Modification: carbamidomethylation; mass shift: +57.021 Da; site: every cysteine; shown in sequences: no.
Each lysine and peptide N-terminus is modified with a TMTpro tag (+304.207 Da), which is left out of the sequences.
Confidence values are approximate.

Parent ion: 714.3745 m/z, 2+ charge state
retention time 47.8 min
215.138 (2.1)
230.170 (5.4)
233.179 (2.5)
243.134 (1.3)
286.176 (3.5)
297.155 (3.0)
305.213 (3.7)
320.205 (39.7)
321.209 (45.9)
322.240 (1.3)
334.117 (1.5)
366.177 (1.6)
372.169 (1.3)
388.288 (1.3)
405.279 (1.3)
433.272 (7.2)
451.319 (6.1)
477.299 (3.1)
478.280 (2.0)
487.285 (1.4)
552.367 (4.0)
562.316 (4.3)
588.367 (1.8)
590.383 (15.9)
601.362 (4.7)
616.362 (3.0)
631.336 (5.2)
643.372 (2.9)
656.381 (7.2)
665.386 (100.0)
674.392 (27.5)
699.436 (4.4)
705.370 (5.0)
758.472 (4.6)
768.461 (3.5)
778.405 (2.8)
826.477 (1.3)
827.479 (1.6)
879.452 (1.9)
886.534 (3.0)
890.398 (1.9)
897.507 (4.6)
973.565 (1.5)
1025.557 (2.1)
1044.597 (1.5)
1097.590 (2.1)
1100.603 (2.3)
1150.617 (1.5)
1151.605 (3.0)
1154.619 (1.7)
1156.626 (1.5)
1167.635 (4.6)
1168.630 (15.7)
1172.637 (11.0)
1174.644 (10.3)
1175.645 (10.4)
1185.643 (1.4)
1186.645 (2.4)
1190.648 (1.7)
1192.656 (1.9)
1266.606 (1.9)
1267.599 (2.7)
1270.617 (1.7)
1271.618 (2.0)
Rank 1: TALPAQSAAT[Phospho]L, 70%
Observed mass: 1426.734 Da
Peak annotations: 477.299 -> b2, 590.383 -> b3, 758.472 -> b5, 886.534 -> b6, 973.565 -> b7, 1044.597 -> b8, 215.138 -> y2-H3PO4, 286.176 -> y3-H3PO4, 665.386 -> parent-H3PO4++, 705.370 -> parent-H2O++, 297.155 -> internal PAQ, 305.213 -> intact tag

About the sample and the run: Sample species: Homo sapiens. Sample details: run type: fraction series; extract: Fe-NTA phosphopeptide enrichment; fraction: 6. Protein cleavage by trypsin. Spectra were acquired by HCD fragmentation; the instrument was Orbitrap Ascend.